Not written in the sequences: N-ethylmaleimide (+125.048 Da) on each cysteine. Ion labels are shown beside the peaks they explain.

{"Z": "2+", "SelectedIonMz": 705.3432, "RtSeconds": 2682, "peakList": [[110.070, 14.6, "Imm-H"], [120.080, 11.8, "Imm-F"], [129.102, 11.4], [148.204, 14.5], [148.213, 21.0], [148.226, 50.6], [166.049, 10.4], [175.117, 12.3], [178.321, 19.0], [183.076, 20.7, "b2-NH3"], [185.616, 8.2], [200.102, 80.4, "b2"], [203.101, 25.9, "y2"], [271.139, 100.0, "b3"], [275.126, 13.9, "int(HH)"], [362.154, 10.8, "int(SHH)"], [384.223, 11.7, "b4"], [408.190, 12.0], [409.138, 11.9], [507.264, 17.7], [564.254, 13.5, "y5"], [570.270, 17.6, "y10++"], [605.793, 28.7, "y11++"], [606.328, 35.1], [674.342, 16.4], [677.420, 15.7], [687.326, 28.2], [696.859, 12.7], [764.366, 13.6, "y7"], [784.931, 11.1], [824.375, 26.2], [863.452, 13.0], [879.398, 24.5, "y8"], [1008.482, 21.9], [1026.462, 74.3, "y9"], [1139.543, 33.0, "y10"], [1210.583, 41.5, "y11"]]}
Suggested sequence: AQAIFDSISHHPS
Confidence: 99%
PTMs: none
Molecular formula: C62H92N18O20
Calculated mass: 1408.6735 Da
Error: -1.2 ppm
Bond coverage: 7 of 12
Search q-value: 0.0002
Observed mass: 1408.672 Da
Cleavage: one end was not made by the enzyme

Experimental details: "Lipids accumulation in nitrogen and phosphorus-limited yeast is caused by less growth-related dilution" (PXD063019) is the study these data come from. The study covers Yarrowia lipolytica and Rhodotorula toruloides. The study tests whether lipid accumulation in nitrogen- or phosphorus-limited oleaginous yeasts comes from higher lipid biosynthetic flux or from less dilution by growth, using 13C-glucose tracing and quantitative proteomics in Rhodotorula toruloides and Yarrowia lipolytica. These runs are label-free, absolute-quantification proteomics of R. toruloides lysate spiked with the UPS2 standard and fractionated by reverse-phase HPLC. Sample details: strain: IFO0880; material: cells; method: label-free data-dependent acquisition, Orbitrap Fusion Lumos. Proteins were cut into peptides with trypsin. Spectra were acquired by HCD fragmentation.